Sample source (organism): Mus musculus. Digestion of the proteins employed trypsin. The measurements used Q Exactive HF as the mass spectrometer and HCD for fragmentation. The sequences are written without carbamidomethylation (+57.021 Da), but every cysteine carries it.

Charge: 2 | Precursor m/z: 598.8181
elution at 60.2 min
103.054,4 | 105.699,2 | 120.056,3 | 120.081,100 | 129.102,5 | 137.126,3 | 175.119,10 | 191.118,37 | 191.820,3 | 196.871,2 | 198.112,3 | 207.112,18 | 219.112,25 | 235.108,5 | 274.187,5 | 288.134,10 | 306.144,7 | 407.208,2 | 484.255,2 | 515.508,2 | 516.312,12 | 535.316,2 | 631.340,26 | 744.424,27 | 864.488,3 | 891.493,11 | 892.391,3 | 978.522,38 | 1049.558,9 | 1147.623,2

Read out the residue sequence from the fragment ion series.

Precursor m/z = 598.8181, charge = 2+, neutral mass = 1195.622 Da.

y ladder from the C-terminus, baseline water + proton = 19.018:
y1 175.119: +156.101 = R
y2 274.187: +99.068 = V
y? 516.312: +242.125 = a gap, perhaps E + L/I, or K + N
y? 631.340: +115.028 = D
y? 744.424: +113.084 = L/I
y? 891.493: +147.069 = F
y? 978.522: +87.029 = S
y? 1049.558: +71.036 = A
Interval from the last y ion to the full peptide (MH+): 147.07 = F

b ladder, starting at 1.007 for a proton, read from the N-terminus:
b2 219.112: +218.105 = a gap, perhaps A + F
b3 306.144: +87.032 = S

These steps get as far as FASFLD[242.125]VR, leaving the gaps open. I and L are not distinguished.

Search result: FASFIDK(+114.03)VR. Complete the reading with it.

K(+114.03) accounts for the 242.125 gap (calc. 242.127).
The peptide's calculated mass is 1195.624 Da.

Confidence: 90%
Explained peaks: 120.081 = immonium F | 175.119 = y1 | 191.118 = a2 | 207.112 = internal SF-CO | 219.112 = b2 | 235.108 = internal SF | 274.187 = y2 | 288.134 = b3-H2O | 306.144 = b3 | 516.312 = y3 | 631.340 = y4 | 744.424 = y5 | 891.493 = y6 | 978.522 = y7 | 1049.558 = y8